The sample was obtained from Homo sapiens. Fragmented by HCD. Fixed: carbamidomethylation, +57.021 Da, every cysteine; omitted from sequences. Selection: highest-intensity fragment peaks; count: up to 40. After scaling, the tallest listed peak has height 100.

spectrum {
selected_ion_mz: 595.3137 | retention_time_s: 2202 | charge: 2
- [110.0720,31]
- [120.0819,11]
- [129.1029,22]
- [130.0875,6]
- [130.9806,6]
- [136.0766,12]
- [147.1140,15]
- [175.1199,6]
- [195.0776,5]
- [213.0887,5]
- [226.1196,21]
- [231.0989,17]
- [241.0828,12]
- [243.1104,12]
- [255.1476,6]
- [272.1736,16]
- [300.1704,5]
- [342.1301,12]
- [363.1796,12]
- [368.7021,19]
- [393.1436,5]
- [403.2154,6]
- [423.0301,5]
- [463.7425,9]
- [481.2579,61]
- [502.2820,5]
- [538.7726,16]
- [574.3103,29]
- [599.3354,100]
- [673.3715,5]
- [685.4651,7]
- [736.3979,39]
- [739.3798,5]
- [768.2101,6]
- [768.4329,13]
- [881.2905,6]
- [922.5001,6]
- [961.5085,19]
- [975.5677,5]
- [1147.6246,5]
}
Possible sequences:
1. LDPQHPVMPR, secure, 99%
PTMs: none | Calculated monoisotopic mass: 1188.6074 Da | Intensity explained: 61% | Cleavages seen: 8 of 9 | From protein: Peptidoglycan recognition protein 3 (PGLYRP3, Q96LB9) | Species: Homo sapiens | Order not shown by the fragments: P3-Q4
Interpreted peaks: 175.1199: y1, 272.1736: y2, 403.2154: y3, 502.2820: y4, 599.3354: y5, 300.1704: y5^2, 736.3979: y6, 368.7021: y6^2, 961.5085: y8, 481.2579: y8^2, 538.7726: y9^2, 255.1476: y2-17, 213.0887: internal DP, 226.1196: internal PQ, 363.1796: internal PQH, 110.0720: Imm-H